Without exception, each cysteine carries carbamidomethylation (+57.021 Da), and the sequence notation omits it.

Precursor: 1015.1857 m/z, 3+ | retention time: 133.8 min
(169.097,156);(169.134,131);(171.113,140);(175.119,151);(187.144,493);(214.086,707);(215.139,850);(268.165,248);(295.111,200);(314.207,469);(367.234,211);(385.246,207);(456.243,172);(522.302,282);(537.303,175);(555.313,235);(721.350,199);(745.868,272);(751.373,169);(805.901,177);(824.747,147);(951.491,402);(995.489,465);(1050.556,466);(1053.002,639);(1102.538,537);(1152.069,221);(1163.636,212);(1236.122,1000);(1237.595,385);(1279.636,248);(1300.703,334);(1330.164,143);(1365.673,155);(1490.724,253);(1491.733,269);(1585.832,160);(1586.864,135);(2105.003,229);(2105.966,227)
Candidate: TLVATSPAVVN[Deamidated]GMTDEGVHIVTVNDYLAR (firm, 99%)
Formula: C132H215N35O45S
Mass error: +0.7 ppm
Explained intensity: 72%
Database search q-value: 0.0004
Source protein: Protein translocase subunit SecA (secA, O67718)
Position in protein: 118-146
Organism: Aquifex aeolicus
Measured neutral mass: 3042.535 Da
Fragment assignments:
175.119 → y1
522.302 → y4
751.373 → y6
951.491 → y8
1050.556 → y9
1163.636 → y10
1300.703 → y11
1585.832 → y14
995.489 → y18²⁺
2105.003 → y19
1053.002 → y19²⁺
1102.538 → y20²⁺
1152.069 → y21²⁺
1236.122 → y23²⁺
1279.636 → y24²⁺
1330.164 → y25²⁺
1365.673 → y26²⁺
215.139 → b2
314.207 → b3
385.246 → b4
367.234 → b4-H2O
555.313 → b6-H2O
187.144 → a2
169.097 → internal PA
171.113 → internal VA
268.165 → internal PAV

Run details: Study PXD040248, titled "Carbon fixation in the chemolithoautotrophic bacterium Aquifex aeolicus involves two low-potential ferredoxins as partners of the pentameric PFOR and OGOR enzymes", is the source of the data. Species of origin: Aquifex aeolicus. Conditions of this sample: strain: VF5; material: cells; medium: SME mineral medium with thiosulfate under H2/CO2; time: late exponential phase; extract: total protein extract (5% SDS), S-Trap digestion. Digestion protease: trypsin. Note that the data were acquired on Q Exactive with HCD fragmentation.